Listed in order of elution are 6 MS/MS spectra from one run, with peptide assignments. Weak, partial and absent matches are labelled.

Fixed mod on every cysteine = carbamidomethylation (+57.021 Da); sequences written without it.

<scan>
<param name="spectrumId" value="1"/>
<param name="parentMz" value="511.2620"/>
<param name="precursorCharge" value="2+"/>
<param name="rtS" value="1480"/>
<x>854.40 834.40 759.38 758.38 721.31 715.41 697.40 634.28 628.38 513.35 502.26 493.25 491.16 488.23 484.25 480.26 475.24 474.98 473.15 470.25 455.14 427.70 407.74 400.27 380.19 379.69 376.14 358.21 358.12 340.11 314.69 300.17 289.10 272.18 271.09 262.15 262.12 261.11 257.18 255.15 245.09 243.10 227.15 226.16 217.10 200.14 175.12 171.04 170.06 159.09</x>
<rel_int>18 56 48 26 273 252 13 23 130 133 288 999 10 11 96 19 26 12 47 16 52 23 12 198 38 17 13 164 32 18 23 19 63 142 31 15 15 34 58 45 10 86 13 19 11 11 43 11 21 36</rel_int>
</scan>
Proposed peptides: unassigned
Precursor neutral mass: 1020.509 Da

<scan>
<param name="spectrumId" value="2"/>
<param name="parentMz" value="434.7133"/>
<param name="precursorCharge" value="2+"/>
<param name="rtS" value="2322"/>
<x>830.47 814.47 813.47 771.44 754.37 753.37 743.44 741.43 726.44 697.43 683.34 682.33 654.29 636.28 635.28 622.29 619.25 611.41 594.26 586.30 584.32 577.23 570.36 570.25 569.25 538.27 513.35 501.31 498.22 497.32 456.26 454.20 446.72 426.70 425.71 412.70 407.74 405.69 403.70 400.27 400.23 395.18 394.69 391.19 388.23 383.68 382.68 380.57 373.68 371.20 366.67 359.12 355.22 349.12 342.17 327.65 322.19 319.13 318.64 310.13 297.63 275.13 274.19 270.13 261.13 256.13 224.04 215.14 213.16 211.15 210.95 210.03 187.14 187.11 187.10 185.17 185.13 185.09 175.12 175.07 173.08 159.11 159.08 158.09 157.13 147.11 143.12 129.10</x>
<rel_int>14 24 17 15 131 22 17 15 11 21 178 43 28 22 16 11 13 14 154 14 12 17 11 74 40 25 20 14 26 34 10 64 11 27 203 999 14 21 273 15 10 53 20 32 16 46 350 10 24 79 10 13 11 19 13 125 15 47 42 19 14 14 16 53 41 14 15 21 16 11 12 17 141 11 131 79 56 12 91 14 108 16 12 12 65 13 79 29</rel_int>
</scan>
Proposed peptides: not identified
Precursor neutral mass: 867.412 Da

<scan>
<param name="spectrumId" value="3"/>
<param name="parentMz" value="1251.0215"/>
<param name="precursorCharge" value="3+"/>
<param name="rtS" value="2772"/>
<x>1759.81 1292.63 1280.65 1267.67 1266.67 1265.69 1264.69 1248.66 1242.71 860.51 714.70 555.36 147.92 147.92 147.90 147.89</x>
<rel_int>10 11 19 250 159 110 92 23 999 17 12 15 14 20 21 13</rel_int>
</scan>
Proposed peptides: unknown
Precursor neutral mass: 3750.043 Da

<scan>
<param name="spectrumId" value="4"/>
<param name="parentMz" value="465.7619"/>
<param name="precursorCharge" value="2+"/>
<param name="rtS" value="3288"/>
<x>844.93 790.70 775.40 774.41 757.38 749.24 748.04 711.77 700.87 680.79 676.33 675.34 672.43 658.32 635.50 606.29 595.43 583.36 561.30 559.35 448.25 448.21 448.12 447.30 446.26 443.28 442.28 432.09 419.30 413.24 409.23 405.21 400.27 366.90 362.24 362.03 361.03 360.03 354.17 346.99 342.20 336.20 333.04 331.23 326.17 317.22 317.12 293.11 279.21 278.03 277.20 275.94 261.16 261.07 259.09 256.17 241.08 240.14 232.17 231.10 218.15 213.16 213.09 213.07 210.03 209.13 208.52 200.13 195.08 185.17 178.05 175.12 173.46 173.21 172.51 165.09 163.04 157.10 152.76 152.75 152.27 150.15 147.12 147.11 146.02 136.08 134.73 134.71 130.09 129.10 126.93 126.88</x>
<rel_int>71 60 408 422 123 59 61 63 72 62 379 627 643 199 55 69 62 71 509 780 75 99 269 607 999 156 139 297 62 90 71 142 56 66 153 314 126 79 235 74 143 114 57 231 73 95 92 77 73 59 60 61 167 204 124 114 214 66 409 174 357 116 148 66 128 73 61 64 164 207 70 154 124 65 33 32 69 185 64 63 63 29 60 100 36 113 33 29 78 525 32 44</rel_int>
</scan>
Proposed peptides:
  EELLDIAK	0.95
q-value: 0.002
Source protein: Transcription termination factor Rho (rho, A0A916P5H5)
Precursor neutral mass: 929.509 Da
Residues the ladder does not order: none
Ions assigned:
m/z 129.10: y1-H2O
m/z 130.09: y1-NH3
m/z 147.11: y1
m/z 218.15: y2
m/z 231.10: a2
m/z 241.08: b2-H2O
m/z 259.09: b2
m/z 331.23: y3
m/z 342.20: int LLD
m/z 354.17: b3-H2O
m/z 413.24: int LDIA
m/z 446.26: y4
m/z 559.35: y5
m/z 672.43: y6

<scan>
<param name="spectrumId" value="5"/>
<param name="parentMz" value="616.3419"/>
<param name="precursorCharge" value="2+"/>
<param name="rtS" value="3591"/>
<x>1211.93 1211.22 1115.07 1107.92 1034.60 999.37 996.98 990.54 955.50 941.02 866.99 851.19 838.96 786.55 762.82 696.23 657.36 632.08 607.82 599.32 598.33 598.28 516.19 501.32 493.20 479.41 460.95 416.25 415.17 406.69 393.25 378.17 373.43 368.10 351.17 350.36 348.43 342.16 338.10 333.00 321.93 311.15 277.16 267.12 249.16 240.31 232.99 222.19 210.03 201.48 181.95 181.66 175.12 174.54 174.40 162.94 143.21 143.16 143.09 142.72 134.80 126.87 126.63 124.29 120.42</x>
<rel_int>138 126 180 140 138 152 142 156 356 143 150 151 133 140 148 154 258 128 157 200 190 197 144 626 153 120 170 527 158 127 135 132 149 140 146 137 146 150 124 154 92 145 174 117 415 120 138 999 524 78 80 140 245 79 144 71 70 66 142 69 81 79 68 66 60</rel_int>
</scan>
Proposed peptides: no peptide assigned
Precursor neutral mass: 1230.669 Da

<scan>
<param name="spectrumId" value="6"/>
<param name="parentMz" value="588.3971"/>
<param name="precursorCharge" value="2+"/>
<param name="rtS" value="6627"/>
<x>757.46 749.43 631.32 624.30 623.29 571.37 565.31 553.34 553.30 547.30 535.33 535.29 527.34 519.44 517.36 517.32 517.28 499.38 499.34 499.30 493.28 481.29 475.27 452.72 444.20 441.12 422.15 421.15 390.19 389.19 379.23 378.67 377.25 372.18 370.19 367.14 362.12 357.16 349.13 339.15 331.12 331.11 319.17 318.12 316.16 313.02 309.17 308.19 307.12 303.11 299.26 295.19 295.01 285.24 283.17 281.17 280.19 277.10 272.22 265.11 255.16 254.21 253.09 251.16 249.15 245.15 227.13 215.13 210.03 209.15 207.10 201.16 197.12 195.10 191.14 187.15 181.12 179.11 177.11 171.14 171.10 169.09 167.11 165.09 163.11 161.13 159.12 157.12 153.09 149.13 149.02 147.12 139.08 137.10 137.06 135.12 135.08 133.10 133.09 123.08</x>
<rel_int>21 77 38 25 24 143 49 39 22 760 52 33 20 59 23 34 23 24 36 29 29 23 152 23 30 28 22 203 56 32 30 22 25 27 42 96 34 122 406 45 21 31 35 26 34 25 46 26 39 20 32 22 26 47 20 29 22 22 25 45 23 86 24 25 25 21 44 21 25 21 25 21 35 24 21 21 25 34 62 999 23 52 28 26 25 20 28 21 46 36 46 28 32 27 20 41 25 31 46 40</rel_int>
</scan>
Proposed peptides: unassigned
Precursor neutral mass: 1174.780 Da

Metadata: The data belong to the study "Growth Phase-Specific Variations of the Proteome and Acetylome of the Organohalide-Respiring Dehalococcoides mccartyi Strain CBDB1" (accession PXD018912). Taxon: Dehalococcoides mccartyi CBDB1. The sample: strain: CBDB1; material: cells; medium: carbonate-buffered synthetic medium with acetate, hydrogen and 1,2,3-trichlorobenzene. Peptides were produced with trypsin as the protease.